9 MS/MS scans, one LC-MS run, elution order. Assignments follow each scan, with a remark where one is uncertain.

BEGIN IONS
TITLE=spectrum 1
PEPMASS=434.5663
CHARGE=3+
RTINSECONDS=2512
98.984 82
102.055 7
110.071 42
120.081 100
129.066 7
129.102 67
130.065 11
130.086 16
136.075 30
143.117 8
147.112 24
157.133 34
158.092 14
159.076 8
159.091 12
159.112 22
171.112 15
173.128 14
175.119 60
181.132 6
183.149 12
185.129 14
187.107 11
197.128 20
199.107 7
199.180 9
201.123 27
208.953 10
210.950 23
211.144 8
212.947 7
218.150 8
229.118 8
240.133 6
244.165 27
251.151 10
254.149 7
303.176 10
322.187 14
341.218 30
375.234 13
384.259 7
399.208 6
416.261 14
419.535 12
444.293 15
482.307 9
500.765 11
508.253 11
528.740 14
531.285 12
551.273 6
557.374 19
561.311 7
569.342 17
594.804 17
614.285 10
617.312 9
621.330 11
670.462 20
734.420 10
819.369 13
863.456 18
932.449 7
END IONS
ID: LSTHELLE(+57.02)FR (0.90)
Share of listed intensity explained: 31%; From protein: Clathrin heavy chain (PTTT1_LOCUS16093, A0A8J9S6R4); Species: Phaeodactylum tricornutum
Matched peaks: 102.055 [immonium E], 110.071 [immonium H], 120.081 [immonium F], 158.092 [y(1)-NH3+], 173.128 [a(2)+], 175.119 [y(1)+], 201.123 [b(2)+], 322.187 [y(2)+], 500.765 [y(7)++], 508.253 [y(3)+], 594.804 [y(9)++], 621.330 [y(4)+], 734.420 [y(5)+], 863.456 [y(6)+]

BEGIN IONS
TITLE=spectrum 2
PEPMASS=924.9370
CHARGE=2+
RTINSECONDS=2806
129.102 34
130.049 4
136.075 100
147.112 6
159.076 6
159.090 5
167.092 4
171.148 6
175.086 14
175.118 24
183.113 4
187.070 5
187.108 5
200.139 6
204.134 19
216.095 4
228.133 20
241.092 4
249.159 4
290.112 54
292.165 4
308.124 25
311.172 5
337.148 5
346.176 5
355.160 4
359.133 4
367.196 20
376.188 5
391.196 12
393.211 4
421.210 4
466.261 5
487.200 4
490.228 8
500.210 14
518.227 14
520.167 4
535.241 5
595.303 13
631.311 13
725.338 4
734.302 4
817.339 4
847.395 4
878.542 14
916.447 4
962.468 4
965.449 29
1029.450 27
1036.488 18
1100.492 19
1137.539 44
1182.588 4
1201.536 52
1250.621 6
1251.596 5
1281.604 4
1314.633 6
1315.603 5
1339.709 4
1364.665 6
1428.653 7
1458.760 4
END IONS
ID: unknown

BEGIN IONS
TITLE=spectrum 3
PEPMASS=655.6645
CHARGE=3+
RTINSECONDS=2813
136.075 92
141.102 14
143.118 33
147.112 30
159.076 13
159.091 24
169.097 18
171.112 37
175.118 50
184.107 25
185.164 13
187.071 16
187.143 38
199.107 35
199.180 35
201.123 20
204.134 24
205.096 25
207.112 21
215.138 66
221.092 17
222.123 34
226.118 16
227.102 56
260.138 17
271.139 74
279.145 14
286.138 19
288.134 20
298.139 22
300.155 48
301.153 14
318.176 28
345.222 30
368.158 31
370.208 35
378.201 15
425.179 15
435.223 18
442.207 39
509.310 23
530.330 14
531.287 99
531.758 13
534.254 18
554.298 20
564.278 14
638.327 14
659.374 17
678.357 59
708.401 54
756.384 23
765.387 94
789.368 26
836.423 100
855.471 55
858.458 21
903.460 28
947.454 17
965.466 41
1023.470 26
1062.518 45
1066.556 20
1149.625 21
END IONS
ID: (+57.02)-VNVKEEFPEASFGEVAR (0.75)
Matched peaks: 175.118 [y(1)+], 271.139 [b(2)+], 286.138 [internal GEV], 298.139 [internal PEA], 300.155 [internal EVA], 345.222 [y(3)+], 370.208 [b(3)+], 531.287 [y(5)+], 531.758 [y(10)++], 534.254 [internal KEEF], 678.357 [y(6)+], 756.384 [b(6)+], 765.387 [y(7)+], 836.423 [y(8)+], 903.460 [b(7)+], 947.454 [y(9)-H2O+], 965.466 [y(9)+], 1062.518 [y(10)+]

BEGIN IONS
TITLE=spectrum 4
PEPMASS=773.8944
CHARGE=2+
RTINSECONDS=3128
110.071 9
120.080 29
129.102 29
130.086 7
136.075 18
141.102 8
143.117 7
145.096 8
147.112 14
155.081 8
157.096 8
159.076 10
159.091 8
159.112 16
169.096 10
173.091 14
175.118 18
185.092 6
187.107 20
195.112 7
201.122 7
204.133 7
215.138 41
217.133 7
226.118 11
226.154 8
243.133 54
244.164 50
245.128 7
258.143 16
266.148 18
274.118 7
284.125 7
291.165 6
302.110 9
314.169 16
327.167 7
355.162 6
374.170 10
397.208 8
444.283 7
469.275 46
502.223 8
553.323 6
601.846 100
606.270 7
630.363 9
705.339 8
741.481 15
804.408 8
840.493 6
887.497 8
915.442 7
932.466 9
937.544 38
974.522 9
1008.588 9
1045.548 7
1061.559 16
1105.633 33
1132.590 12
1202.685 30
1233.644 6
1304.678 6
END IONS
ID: (+57.02)-APFEIQVVDEASGK (0.55); APFE(+57.02)IQVVDEASGK (0.20)
The peaks do not settle the modification site.
Matched peaks, assuming the first: 120.080 [immonium F], 129.102 [y(1)-H2O+], 130.086 [y(1)-NH3+], 147.112 [y(1)+], 187.107 [y(2)-NH3+], 204.133 [y(2)+], 226.118 [b(2)+], 291.165 [y(3)+], 502.223 [b(4)+], 606.270 [y(6)+], 705.339 [y(7)+], 804.408 [y(8)+], 915.442 [y(9)-NH3+], 932.466 [y(9)+], 1045.548 [y(10)+]

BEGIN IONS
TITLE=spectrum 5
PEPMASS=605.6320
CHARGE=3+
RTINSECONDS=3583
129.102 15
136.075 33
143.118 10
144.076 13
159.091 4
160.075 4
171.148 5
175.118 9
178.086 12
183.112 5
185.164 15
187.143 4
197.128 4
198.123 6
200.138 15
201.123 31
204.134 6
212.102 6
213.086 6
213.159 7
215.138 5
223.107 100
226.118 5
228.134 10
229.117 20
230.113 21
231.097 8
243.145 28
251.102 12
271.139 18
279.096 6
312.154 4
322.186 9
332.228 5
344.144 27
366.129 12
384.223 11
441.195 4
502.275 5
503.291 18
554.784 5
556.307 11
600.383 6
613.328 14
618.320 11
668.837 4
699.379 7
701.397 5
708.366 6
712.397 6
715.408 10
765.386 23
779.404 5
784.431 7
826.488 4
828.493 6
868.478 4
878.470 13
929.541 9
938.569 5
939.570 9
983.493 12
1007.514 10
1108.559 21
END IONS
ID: SYDLDITEIFDGNK(+57.02)K (0.55); SYDLDITEIFDGNKK(+57.02) (0.15)
The peaks do not settle the modification site.
Matched peaks, assuming the first: 129.102 [y(1)-H2O+], 136.075 [immonium Y], 223.107 [a(2)+], 251.102 [b(2)+], 332.228 [y(2)+], 344.144 [internal DLD], 366.129 [b(3)+], 503.291 [y(4)+], 554.784 [y(9)++], 618.320 [y(5)+], 668.837 [y(11)++], 765.386 [y(6)+], 878.470 [y(7)+], 1007.514 [y(8)+], 1108.559 [y(9)+]

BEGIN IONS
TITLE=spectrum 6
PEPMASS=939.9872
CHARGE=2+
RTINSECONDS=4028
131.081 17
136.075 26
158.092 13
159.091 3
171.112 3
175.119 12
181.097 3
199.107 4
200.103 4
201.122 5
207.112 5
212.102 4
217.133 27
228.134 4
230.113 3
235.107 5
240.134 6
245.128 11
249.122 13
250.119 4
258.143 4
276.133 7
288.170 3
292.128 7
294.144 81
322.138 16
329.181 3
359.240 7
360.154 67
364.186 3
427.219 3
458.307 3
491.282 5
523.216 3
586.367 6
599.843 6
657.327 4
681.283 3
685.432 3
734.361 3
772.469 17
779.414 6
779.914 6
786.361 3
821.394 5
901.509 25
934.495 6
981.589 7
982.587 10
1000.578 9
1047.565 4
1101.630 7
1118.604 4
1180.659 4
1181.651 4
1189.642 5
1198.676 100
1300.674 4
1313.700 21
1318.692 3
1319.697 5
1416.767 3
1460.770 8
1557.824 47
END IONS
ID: (+57.02)-TYPFDPTVESVQVALR (0.65)
Matched peaks: 131.081 [a(1)+], 136.075 [immonium Y], 158.092 [y(1)-NH3+], 171.112 [internal VA], 175.119 [y(1)+], 181.097 [internal PT-H2O], 199.107 [internal PT], 201.122 [internal TV], 217.133 [internal PF-CO], 228.134 [internal VQ], 245.128 [internal PF], 294.144 [a(2)+], 322.138 [b(2)+], 359.240 [y(3)+], 360.154 [internal PFD], 427.219 [internal PTVE], 458.307 [y(4)+], 523.216 [internal YPFD], 586.367 [y(5)+], 599.843 [y(11)++], 657.327 [internal PFDPTV], 681.283 [b(5)+], 685.432 [y(6)+], 772.469 [y(7)+], 779.414 [y(14)++], 779.914 [y(14)++ isotope], 901.509 [y(8)+], 1000.578 [y(9)+], 1101.630 [y(10)+], 1180.659 [y(11)-H2O+], 1181.651 [y(11)-NH3+], 1198.676 [y(11)+], 1313.700 [y(12)+], 1460.770 [y(13)+], 1557.824 [y(14)+]

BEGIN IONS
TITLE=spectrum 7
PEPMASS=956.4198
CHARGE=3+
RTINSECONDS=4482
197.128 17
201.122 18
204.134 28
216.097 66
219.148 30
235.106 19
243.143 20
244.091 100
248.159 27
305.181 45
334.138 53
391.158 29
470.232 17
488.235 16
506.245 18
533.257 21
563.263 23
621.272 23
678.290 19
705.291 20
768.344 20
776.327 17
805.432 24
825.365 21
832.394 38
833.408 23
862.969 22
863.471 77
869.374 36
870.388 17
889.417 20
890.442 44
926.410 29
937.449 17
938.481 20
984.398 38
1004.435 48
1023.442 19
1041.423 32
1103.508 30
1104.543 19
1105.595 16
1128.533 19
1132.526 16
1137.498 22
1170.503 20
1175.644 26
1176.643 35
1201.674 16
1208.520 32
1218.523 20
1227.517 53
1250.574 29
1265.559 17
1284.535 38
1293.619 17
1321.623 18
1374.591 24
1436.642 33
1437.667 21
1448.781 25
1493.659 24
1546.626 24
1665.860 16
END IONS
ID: GEFVGDFRNDAID(+57.02)FGWDTFDEETK (0.35); GEFVGDFRNDAIDFGWDTFD(+57.02)EETK (0.20); GEFVGDFRNDAIDFGWD(+57.02)TFDEETK (0.10)
The peaks do not settle the modification site.
Matched peaks, assuming the first: 248.159 [y(2)+], 334.138 [b(3)+], 488.235 [y(4)-H2O+], 506.245 [y(4)+], 621.272 [y(5)+], 768.344 [y(6)+], 869.374 [y(7)+], 984.398 [y(8)+], 1137.498 [b(10)+], 1170.503 [y(9)+], 1208.520 [b(11)+], 1227.517 [y(10)+], 1293.619 [a(12)+], 1321.623 [b(12)+], 1374.591 [y(11)+], 1493.659 [b(13)+], 1546.626 [y(12)+]

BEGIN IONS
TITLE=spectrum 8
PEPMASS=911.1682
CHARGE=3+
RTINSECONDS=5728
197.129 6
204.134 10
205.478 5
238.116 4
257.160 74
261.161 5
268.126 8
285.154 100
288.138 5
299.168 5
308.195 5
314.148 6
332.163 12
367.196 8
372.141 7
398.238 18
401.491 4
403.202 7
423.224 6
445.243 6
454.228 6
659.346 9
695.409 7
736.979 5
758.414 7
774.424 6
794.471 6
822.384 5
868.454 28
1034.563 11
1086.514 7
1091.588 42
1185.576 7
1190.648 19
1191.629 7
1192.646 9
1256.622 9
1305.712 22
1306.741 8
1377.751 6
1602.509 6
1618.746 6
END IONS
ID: (+57.02)-NLIPVTLGNIVGGAVAVM(+15.99)APFGLSYGK (0.40)
Matched peaks: 197.129 [internal PV], 204.134 [y(2)+], 257.160 [a(2)+], 268.126 [b(2)-NH3+], 285.154 [b(2)+], 299.168 [internal GAVA], 367.196 [y(3)+], 398.238 [b(3)+], 454.228 [y(4)+], 695.409 [b(6)+], 868.454 [y(8)+], 1086.514 [y(10)+], 1185.576 [y(11)+], 1256.622 [y(12)+]

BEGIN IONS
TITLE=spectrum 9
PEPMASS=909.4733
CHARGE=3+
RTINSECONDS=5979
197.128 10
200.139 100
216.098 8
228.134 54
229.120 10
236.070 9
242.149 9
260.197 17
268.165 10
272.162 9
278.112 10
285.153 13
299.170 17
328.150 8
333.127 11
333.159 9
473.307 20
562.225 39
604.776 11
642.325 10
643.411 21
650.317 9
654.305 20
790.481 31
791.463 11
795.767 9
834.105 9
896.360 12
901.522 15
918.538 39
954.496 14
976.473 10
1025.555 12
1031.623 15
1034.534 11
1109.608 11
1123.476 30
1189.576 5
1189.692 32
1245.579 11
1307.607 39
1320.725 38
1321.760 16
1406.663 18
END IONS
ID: NIANM(+15.99)VVNNDLAVMSAIQFGINVLK with a sodium ion in place of a proton (+21.982 Da) (unlocalised) (0.90)
Matched peaks: 200.139 [a(2)+], 228.134 [b(2)+], 242.149 [internal IQ], 260.197 [y(2)+], 272.162 [internal SAI], 285.153 [internal GIN], 299.170 [b(3)+], 473.307 [y(4)+], 643.411 [y(6)+], 790.481 [y(7)+], 901.522 [y(8)-NH3+], 918.538 [y(8)+], 1031.623 [y(9)+], 1034.534 [y(19)++], 1123.476 [b(10)+], 1189.692 [y(11)+], 1307.607 [b(12)+], 1320.725 [y(12)+], 1406.663 [b(13)+]

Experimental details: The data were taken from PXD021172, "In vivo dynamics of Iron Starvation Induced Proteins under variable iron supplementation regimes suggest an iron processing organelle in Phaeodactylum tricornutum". Organism of origin: Phaeodactylum tricornutum. Digest: trypsin. The data come from Q Exactive Plus.